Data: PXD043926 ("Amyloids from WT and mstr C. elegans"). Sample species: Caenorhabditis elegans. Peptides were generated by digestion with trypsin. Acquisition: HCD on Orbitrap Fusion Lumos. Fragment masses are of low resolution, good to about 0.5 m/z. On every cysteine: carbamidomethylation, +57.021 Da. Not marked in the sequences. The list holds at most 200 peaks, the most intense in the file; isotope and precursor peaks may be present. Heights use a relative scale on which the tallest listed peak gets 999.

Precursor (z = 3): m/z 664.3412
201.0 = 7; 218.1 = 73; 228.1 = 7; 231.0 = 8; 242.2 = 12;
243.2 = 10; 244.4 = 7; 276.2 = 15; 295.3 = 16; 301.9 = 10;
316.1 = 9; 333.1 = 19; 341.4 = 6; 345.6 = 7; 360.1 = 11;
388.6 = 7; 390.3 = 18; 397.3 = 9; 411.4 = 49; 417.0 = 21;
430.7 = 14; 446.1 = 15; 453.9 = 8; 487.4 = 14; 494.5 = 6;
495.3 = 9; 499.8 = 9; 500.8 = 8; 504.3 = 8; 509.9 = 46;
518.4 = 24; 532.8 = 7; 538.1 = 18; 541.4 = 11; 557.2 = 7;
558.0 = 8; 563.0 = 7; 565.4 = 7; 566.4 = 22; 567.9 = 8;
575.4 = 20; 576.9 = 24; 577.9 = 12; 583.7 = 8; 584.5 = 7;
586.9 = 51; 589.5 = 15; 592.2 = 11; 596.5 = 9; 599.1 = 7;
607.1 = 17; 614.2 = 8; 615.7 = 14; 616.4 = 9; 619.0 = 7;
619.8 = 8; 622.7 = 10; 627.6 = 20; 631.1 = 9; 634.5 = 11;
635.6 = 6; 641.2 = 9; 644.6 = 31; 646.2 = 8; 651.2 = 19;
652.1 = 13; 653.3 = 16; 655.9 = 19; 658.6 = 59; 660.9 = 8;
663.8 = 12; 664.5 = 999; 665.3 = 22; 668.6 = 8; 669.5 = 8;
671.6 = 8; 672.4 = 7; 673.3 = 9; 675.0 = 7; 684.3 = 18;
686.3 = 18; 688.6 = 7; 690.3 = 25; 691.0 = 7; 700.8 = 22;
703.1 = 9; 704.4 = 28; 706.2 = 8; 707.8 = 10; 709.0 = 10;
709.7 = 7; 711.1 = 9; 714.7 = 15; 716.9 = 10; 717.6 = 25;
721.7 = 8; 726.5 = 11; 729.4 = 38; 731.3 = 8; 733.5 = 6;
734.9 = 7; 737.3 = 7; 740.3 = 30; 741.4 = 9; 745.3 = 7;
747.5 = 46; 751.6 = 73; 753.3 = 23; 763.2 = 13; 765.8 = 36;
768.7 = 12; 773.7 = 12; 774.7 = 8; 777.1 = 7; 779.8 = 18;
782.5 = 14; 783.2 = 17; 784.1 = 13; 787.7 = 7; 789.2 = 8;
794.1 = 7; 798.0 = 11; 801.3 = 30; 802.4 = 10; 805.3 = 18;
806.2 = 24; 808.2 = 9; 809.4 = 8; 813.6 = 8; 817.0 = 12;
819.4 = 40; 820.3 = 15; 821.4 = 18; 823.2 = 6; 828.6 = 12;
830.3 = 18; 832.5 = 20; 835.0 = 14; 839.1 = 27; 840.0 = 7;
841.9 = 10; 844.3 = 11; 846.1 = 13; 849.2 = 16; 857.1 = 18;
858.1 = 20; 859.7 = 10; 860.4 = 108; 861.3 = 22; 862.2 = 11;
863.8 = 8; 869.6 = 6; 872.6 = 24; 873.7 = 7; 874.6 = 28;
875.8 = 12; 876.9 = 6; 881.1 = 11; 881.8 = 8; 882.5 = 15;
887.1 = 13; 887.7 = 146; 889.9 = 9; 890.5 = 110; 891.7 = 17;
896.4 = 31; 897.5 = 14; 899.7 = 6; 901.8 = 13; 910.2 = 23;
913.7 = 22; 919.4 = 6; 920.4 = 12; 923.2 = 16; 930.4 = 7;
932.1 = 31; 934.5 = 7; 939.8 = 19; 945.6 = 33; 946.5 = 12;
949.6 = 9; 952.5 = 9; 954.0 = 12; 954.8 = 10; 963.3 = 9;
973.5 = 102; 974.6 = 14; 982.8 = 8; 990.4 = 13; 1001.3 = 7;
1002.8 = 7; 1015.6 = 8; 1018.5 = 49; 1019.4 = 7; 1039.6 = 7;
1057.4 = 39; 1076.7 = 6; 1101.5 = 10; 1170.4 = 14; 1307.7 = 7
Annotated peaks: 887.7 -> b16(2+), 890.5 -> y8, 860.4 -> b8, 973.5 -> b9, 218.1 -> y2, 658.6 -> prec-18(3+), 586.9 -> b11(2+), 1018.5 -> y9, 509.9 -> y9(2+), 747.5 -> b7, 819.4 -> y7, 644.6 -> b12(2+), 801.3 -> y7-18, 704.4 -> y6, 690.3 -> b6, 566.4 -> y10(2+), 861.3 -> b8 13C, 575.4 -> y5, 333.1 -> y3, 891.7 -> y8 13C, 923.2 -> b17(2+), 882.5 -> y16(2+), 820.3 -> y7 13C, 430.7 -> b8(2+), 974.6 -> b9 13C, 487.4 -> b9(2+), 802.4 -> y7-18 13C, 1101.5 -> b10, 673.3 -> b6-17, 504.3 -> b4, 228.1 -> b2, 1019.4 -> y9 13C
ID: ARFEGEGLLKADELEDAK - 0.99
Molecular formula: C86H139N23O31 | Precursor error: +0.5 ppm | Cleavages seen: 13 of 17 | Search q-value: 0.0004 | Source protein: Myosin-4 (unc-54, P02566) | Order not fixed by the main ion series: A1-R2, F3-E4, G5-E6, L14-E15